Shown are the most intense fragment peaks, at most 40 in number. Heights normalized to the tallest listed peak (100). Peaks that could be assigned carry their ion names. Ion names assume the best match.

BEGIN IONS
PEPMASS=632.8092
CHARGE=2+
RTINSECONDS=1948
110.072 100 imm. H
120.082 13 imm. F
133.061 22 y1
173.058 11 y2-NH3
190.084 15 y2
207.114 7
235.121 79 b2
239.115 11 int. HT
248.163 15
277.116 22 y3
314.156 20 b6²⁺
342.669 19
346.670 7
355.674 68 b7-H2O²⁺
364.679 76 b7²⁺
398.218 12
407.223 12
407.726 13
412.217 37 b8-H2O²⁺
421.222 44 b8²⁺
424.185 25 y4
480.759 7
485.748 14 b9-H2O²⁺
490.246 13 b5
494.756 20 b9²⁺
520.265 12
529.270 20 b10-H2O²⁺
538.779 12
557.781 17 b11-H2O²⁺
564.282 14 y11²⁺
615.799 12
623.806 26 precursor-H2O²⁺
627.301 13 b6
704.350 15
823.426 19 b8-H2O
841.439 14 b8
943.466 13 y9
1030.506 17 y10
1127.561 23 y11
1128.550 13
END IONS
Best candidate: HPSPAHTLFSGN
Conf.: 99%
Could also be: none found
Monoisotopic mass: 1263.5996 Da
Intensity explained: 83%
Protein match: Protein N-terminal asparagine amidohydrolase (NTAN1, Q96AB6)
Residues: 278-289
Protein's organism: Homo sapiens

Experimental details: The material is from Homo sapiens. For these spectra the fragmentation method was HCD.